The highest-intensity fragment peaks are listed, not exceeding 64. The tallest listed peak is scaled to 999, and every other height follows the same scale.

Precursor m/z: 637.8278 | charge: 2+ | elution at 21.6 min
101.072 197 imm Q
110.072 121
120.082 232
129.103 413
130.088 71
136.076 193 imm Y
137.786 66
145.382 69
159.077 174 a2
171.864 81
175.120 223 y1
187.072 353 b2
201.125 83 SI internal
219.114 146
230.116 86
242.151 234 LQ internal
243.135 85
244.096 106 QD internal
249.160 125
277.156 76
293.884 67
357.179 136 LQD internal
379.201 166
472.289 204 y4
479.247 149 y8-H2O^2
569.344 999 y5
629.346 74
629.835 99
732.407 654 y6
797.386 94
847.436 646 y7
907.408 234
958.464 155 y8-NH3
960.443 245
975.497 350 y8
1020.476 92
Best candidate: DALQDYPPSIR - confident, 99%
Elemental formula: C56H87N15O19 | Monoisotopic mass: 1273.6303 Da | Bond coverage: 7 of 10 | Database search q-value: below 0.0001 | Protein match: ABC transporter periplasmic binding domain protein (DEACI_4106, A0A8S0VYQ6) | Location: 160-170 | Organism: Acididesulfobacillus acetoxydans | Measured neutral mass: 1273.641 Da | Residues whose order the peaks leave open: D1-A2, P8-I10

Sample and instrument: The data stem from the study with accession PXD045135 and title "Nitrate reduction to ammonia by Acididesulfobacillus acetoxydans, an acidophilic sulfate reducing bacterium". Sample: Acididesulfobacillus acetoxydans. Acididesulfobacillus acetoxydans, an acidophilic sulfate reducer, was grown with nitrate or sulfate as electron acceptor to find enzymes of dissimilatory nitrate reduction to ammonium. Comparative proteomics of four biological replicates per condition was performed. The sample: strain: DSM 29876; material: cells; medium: anoxic basal medium with glycerol and yeast extract; time: mid-exponential phase; treatment: nitrate as electron acceptor (20 mM nitrate). Proteolysis was carried out with trypsin. How were the spectra acquired? On Orbitrap Exploris 480, using HCD.